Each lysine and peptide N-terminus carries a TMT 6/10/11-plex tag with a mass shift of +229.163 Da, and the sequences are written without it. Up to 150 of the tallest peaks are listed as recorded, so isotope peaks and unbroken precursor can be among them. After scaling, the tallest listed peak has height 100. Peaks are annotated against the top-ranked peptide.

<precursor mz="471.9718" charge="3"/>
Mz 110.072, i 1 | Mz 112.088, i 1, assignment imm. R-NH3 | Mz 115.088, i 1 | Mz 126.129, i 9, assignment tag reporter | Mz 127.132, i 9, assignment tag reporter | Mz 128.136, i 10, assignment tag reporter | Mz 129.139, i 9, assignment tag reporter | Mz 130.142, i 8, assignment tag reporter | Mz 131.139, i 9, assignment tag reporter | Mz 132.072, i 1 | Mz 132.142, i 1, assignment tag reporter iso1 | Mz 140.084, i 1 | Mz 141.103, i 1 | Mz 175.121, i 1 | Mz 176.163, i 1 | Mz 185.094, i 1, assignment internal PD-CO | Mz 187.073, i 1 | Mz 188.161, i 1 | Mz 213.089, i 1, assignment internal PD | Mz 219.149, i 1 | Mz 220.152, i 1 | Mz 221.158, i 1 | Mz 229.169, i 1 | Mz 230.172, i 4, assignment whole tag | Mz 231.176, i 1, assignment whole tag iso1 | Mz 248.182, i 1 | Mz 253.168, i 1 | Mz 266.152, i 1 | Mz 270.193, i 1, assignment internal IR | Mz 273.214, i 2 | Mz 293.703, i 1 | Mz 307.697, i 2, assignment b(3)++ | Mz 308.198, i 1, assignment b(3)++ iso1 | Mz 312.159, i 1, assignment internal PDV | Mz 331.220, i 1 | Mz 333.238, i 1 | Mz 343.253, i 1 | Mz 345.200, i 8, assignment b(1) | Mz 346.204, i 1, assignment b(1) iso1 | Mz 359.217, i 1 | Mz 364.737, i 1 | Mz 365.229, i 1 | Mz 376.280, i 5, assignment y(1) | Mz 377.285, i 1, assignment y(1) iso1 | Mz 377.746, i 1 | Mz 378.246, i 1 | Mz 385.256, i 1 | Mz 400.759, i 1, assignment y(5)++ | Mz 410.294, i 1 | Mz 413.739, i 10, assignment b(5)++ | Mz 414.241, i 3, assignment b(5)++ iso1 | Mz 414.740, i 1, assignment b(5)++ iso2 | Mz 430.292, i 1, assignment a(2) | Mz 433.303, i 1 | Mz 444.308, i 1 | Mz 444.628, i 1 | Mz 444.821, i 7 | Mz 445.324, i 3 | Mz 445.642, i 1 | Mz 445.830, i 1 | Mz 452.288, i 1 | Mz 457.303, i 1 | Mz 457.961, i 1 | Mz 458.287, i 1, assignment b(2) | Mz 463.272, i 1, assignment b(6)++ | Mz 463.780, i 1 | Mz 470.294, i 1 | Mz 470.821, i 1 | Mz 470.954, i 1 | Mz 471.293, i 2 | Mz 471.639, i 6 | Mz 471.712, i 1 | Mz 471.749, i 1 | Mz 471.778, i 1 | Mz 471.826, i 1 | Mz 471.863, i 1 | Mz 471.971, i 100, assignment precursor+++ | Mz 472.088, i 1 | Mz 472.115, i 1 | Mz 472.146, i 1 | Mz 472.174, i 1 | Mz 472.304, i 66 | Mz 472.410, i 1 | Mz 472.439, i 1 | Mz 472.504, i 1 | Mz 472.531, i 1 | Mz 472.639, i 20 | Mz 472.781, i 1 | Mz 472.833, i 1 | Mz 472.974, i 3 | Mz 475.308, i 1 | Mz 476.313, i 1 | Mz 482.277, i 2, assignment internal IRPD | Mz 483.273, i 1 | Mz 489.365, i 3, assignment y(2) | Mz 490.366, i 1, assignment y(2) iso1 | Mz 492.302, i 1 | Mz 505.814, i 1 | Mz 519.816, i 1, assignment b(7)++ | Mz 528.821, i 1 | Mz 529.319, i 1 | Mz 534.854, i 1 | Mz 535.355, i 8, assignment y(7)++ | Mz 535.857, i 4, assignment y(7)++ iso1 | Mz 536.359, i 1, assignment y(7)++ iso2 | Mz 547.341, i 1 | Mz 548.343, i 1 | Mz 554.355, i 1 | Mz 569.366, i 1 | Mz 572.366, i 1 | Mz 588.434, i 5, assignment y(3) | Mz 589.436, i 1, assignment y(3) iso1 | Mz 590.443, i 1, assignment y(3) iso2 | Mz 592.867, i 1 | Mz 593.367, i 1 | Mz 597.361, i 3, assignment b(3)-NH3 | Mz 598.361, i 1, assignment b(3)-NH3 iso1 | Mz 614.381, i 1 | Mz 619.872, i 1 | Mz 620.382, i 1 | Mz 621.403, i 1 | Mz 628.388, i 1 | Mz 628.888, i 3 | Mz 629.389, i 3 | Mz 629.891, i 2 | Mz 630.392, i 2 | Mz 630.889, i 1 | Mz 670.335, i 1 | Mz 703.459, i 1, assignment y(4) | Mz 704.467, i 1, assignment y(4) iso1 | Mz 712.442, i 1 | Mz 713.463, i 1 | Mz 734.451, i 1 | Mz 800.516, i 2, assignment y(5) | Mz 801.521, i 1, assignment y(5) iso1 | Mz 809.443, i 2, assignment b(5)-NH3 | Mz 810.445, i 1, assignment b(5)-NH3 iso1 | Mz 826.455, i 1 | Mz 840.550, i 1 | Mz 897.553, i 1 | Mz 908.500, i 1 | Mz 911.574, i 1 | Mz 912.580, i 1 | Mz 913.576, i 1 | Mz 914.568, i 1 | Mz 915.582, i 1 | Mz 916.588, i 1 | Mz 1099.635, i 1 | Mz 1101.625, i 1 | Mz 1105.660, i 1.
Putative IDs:
- DIRPDVLK | 0.99
Modifications: only the fixed ones | Calculated monoisotopic mass: 1412.8757 Da | Precursor error: +12.6 ppm | Cleavages seen: 7 of 7 | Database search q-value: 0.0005 | Observed mass: 1412.894 Da

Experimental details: The proteins underwent trypsin digestion. Ions fragmented via HCD.